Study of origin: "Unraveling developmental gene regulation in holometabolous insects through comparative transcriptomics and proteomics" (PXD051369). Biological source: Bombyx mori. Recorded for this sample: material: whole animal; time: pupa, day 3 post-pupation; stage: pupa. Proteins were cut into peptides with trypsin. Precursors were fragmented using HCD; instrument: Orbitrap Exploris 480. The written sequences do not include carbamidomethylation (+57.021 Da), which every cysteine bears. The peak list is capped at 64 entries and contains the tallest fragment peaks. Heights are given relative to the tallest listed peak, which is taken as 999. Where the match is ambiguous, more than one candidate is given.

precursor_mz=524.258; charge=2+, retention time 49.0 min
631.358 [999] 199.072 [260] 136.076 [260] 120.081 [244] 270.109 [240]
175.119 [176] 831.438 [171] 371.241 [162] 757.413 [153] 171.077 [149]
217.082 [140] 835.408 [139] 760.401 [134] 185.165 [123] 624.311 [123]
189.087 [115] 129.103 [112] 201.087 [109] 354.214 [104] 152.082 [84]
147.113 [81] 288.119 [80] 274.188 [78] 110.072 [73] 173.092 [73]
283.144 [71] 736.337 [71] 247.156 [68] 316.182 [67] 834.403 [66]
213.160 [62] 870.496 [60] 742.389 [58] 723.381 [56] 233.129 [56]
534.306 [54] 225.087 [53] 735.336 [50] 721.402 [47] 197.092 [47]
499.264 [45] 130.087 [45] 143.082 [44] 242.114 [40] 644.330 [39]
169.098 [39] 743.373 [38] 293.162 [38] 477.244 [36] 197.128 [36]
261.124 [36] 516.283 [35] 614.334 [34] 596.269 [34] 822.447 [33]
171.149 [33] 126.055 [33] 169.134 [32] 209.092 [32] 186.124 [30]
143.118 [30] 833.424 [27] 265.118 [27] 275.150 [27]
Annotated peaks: {"631.358": "y5", "199.072": "b2-H2O", "136.076": "immonium Y", "270.109": "b3-H2O", "175.119": "y1", "831.438": "y7", "371.241": "y3", "217.082": "b2", "760.401": "y6", "189.087": "a2", "201.087": "int AE", "354.214": "y3-NH3", "288.119": "b3", "274.188": "y2", "173.092": "int TA", "316.182": "y5++", "742.389": "y6-H2O", "233.129": "int PY-CO", "534.306": "y4", "743.373": "y6-NH3", "197.128": "int PV", "261.124": "int PY", "614.334": "y5-NH3", "169.134": "int PV-CO"}
Ranking:
* N(deam)TAEPYPVR | confident, 99%
Calculated mass: 1046.5033 Da; Bond coverage: 7 of 8; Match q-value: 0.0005; Measured neutral mass: 1046.501 Da; Stretches of unproven order: N1-T2